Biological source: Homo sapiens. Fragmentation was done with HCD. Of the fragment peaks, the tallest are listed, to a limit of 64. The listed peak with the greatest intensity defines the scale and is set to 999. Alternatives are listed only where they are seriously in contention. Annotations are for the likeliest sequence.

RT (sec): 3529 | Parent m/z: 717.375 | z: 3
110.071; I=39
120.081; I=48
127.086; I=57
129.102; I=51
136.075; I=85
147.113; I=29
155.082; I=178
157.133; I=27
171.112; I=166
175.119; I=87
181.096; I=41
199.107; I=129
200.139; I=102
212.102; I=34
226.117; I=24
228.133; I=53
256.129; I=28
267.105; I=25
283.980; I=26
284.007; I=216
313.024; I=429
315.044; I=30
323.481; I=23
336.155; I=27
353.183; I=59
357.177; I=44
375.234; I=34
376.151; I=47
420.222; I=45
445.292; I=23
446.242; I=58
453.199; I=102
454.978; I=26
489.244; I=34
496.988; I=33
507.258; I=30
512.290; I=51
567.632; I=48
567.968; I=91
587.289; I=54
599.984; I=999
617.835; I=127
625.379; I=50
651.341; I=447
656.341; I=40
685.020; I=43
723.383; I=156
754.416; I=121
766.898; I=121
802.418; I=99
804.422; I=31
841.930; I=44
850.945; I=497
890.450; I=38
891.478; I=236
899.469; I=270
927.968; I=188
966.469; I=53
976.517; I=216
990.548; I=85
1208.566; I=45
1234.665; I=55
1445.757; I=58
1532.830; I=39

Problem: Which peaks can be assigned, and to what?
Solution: y1 = 175.119 | y3 = 375.234 | y4 = 512.290 | y5 = 625.379 | y6 = 754.416 | y7 = 891.478 | y7(2+) = 446.242 | y8 = 990.548 | y10 = 1234.665 | y10(2+) = 617.835 | y12 = 1445.757 | y12(2+) = 723.383 | y13(2+) = 766.898 | y15(2+) = 850.945 | y16(2+) = 899.469 | y17(2+) = 927.968 | y18(2+) = 976.517 | y18(3+) = 651.341 | y19(3+) = 685.020 | b2 = 199.107 | b4 = 353.183 | b9 = 802.418 | y15-H2O(2+) = 841.930 | b2-H2O = 181.096 | a2 = 171.112 | int(PG-CO) = 127.086 | int(PG) = 155.082 | int(PN) = 212.102 | int(TPG) = 256.129 | int(HE) = 267.105 | int(PGPPA) = 420.222 | int(PGPPAS) = 507.258 | Imm-H = 110.071 | Imm-F = 120.081

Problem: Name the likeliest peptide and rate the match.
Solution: PTPGPPASPNPFVHELHLSR
ID confidence: 99%